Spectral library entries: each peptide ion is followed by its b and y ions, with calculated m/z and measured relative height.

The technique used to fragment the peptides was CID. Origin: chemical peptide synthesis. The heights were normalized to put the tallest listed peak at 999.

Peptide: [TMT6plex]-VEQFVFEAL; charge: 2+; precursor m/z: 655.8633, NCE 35
203.139=32 (y2) | 332.182=32 (y3) | 479.250=193 (y4) | 578.318=32 (y5) | 733.408=97 (b4)
832.477=999 (b5) | 979.545=226 (b6) | 1108.588=226 (b7) | 1179.625=32 (b8)

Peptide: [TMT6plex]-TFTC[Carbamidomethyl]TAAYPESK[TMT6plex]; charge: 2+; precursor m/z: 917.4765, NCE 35
331.218=50 (b1) | 376.276=80 (y1) | 462.255=20 (y6++) | 463.308=200 (y2) | 478.286=50 (b2)
579.334=80 (b3) | 592.350=30 (y3) | 689.403=999 (y4) | 739.365=90 (b4) | 840.412=210 (b5)
852.466=340 (y5) | 911.449=10 (b6) | 923.504=70 (y6) | 982.487=529 (b7) | 994.541=140 (y7)
1095.588=110 (y8) | 1145.550=739 (b8) | 1242.603=10 (b9) | 1255.619=110 (y9) | 1356.667=90 (y10)
1371.645=120 (b10) | 1458.677=40 (b11) | 1503.735=90 (y11)

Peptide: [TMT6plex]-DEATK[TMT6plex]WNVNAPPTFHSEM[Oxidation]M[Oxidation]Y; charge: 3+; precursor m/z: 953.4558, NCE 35
345.197=55 (b1) | 474.240=37 (b2) | 476.152=37 (y3) | 502.295=37 (b5++) | 545.277=19 (b3)
595.335=74 (b6++) | 652.356=314 (b7++) | 692.227=37 (y5) | 701.890=204 (b8++) | 728.797=19 (y12++)
758.912=500 (b9++) | 794.430=999 (b10++) | 829.286=92 (y6) | 842.957=92 (b11++) | 891.483=19 (b12++)
976.354=37 (y7) | 1003.582=19 (b5) | 1015.541=111 (b14++) | 1084.070=314 (b15++) | 1127.586=74 (b16++)
1174.454=37 (y9) | 1189.662=37 (b6) | 1192.108=166 (b17++) | 1193.064=74 (y18++) | 1257.585=55 (y19++)
1265.625=19 (b18++) | 1271.507=296 (y10) | 1342.544=55 (y11) | 1402.773=19 (b8) | 1456.587=37 (y12)
1516.816=19 (b9) | 1587.853=111 (b10)

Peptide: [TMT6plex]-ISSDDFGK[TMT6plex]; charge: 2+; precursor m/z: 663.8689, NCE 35
343.254=210 (b1) | 376.276=70 (y1) | 430.286=90 (b2) | 433.297=110 (y2) | 517.318=40 (b3)
580.366=999 (y3) | 632.345=569 (b4) | 695.393=539 (y4) | 747.372=939 (b5) | 810.419=70 (y5)
894.441=80 (b6) | 897.452=140 (y6) | 951.462=50 (b7) | 984.484=589 (y7)

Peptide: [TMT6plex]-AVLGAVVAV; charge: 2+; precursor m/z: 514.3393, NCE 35
189.123=333 (y2) | 288.192=333 (y3) | 400.276=111 (b2) | 740.487=777 (b6) | 839.555=999 (b7)

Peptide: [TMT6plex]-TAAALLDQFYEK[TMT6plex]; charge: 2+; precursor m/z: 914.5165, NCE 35
331.218=110 (b1) | 376.276=270 (y1) | 402.255=220 (b2) | 473.292=380 (b3) | 505.318=170 (y2)
544.329=589 (b4) | 657.413=639 (b5) | 668.382=320 (y3) | 770.497=420 (b6) | 815.450=260 (y4)
885.524=999 (b7) | 943.509=729 (y5) | 1013.583=190 (b8) | 1058.536=569 (y6) | 1160.651=180 (b9)
1171.620=529 (y7) | 1284.704=330 (y8) | 1323.715=120 (b10) | 1355.741=280 (y9) | 1426.778=180 (y10)
1452.757=200 (b11) | 1497.815=160 (y11)

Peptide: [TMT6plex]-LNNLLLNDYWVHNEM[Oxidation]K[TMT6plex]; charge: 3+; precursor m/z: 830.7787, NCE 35
343.254=214 (b1) | 376.276=357 (y1) | 452.231=571 (y5++) | 457.297=71 (b2) | 501.766=143 (y6++)
523.311=143 (y2) | 571.340=214 (b3) | 594.805=143 (y7++) | 652.354=357 (y3) | 676.337=714 (y8++)
684.424=500 (b4) | 766.397=928 (y4) | 790.872=143 (y10++) | 797.508=785 (b5) | 862.970=357 (b12++)
903.456=999 (y5) | 910.592=357 (b6) | 919.991=500 (b13++) | 984.512=642 (b14++) | 1002.524=357 (y6)
1017.519=214 (y14++) | 1024.635=143 (b7) | 1058.030=143 (b15++) | 1074.541=143 (y15++) | 1139.662=999 (b8)
1188.603=143 (y7) | 1302.725=571 (b9) | 1488.805=214 (b10) | 1587.873=428 (b11)

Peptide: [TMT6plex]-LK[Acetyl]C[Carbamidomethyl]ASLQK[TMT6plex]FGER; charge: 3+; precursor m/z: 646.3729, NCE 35
257.184=20 (b2++) | 337.199=10 (b3++) | 343.254=80 (b1) | 361.183=50 (y3) | 416.233=10 (b5++)
433.258=50 (y5++) | 472.775=10 (b6++) | 497.288=20 (y6++) | 508.251=80 (y4) | 513.360=130 (b2)
553.830=20 (y7++) | 597.346=100 (y8++) | 632.864=140 (y9++) | 673.390=60 (b3) | 712.880=130 (y10++)
715.434=340 (b8++) | 744.428=70 (b4) | 788.968=70 (b9++) | 797.932=300 (y11++) | 817.479=90 (b10++)
831.460=100 (b5) | 865.509=30 (y5) | 882.000=999 (b11++) | 944.544=30 (b6) | 993.568=30 (y6)
1072.602=20 (b7) | 1106.652=20 (y7) | 1424.752=10 (y10)